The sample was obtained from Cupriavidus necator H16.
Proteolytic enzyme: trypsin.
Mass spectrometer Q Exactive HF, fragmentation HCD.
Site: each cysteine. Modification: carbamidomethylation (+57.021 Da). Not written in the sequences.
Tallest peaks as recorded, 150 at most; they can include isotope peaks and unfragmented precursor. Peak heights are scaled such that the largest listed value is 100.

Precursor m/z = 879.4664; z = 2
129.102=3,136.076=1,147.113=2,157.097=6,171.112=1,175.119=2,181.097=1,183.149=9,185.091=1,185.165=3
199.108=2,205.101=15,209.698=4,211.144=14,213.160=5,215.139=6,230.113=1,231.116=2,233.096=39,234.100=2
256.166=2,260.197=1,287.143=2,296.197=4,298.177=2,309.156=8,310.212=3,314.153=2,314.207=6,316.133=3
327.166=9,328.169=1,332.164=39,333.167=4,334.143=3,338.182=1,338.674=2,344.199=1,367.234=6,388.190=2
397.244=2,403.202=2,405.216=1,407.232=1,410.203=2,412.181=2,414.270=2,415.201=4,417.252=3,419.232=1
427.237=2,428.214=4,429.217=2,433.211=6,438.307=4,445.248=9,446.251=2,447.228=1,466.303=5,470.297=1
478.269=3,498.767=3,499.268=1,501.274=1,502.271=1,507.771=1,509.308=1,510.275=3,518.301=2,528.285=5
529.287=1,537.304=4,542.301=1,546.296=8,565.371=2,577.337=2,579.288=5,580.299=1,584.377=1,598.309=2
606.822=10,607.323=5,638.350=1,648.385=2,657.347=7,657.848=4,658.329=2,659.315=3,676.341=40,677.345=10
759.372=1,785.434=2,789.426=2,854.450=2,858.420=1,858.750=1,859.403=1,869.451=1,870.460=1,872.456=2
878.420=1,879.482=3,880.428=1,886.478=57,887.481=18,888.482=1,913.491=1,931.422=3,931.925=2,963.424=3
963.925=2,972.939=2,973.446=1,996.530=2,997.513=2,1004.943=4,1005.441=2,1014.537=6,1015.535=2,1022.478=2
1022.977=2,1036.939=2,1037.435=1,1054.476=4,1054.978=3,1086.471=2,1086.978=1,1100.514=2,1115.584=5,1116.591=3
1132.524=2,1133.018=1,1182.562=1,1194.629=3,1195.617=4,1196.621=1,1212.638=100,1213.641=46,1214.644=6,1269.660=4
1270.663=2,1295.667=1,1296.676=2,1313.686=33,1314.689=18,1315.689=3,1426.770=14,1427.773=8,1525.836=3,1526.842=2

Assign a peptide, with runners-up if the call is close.
TMVITPTQPLPPGSYR
Conf.: 99%

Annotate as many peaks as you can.
m/z 1212.638: y11
m/z 886.478: y8
m/z 1213.641: y11 iso1
m/z 676.341: y6
m/z 233.096: b2
m/z 332.164: b3
m/z 1313.686: y12
m/z 887.481: y8 iso1
m/z 1314.689: y12 iso1
m/z 205.101: a2
m/z 211.144: internal PL
m/z 1426.770: y13
m/z 677.345: y6 iso1
m/z 606.822: y11^2
m/z 183.149: internal PL-CO
m/z 445.248: b4
m/z 327.166: internal PTQ
m/z 1427.773: y13 iso1
m/z 309.156: internal PTQ-H2O
m/z 546.296: b5
m/z 657.347: y12^2
m/z 215.139: internal IT
m/z 1214.644: y11 iso2
m/z 314.207: internal VIT
m/z 1014.537: y9
m/z 607.323: y11^2 iso1
m/z 528.285: b5-H2O
m/z 1115.584: y10
m/z 213.160: internal VI
m/z 579.288: y5
m/z 428.214: internal TPTQ
m/z 333.167: b3 iso1
m/z 296.197: internal VIT-H2O
m/z 537.304: internal PTQPL
m/z 657.848: y12^2 iso1
m/z 1195.617: y11-NH3
m/z 659.315: y6-NH3
m/z 1525.836: y14
m/z 185.165: internal VI-CO
m/z 1194.629: y11-H2O
m/z 1315.689: y12 iso2
m/z 417.252: a4
m/z 498.767: y9-H2O^2
m/z 1116.591: y10 iso1
m/z 175.119: y1
m/z 199.108: internal TP
m/z 997.513: y9-NH3
m/z 996.530: y9-H2O
m/z 658.329: y6-H2O
m/z 429.217: internal TPTQ iso1
m/z 234.100: b2 iso1
m/z 789.426: y7
m/z 518.301: a5
m/z 314.153: b3-H2O
m/z 598.309: y11-NH3^2
m/z 427.237: b4-H2O
m/z 1015.535: y9 iso1
m/z 854.450: b8-H2O
m/z 231.116: internal MV
m/z 446.251: b4 iso1
m/z 872.456: b8
m/z 1296.676: y12-H2O iso1
m/z 1526.842: y14 iso1
m/z 888.482: y8 iso2
m/z 230.113: internal TQ
m/z 338.182: y2
m/z 136.076: imm. Y
m/z 869.451: y8-NH3
m/z 529.287: b5-H2O iso1
m/z 171.112: internal TP-CO
m/z 344.199: internal MVI
m/z 1295.667: y12-H2O
m/z 328.169: internal PTQ iso1
m/z 507.771: y9^2
m/z 1196.621: y11-NH3 iso1
m/z 499.268: y9-H2O^2 iso1
m/z 870.460: y8-NH3 iso1
m/z 181.097: internal TP-H2O

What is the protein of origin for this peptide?
Copper homeostasis periplasmic binding protein CopC (copC, Q0JZ59), residues 91 to 106.

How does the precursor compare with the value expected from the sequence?
Theory gives m/z 879.4664; the error is then 0.0 ppm.

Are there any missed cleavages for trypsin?
There are none.

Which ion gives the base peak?
Peak at m/z 1212.638, assigned y11: the last 11 residues (PTQPLPPGSYR), charge 1+.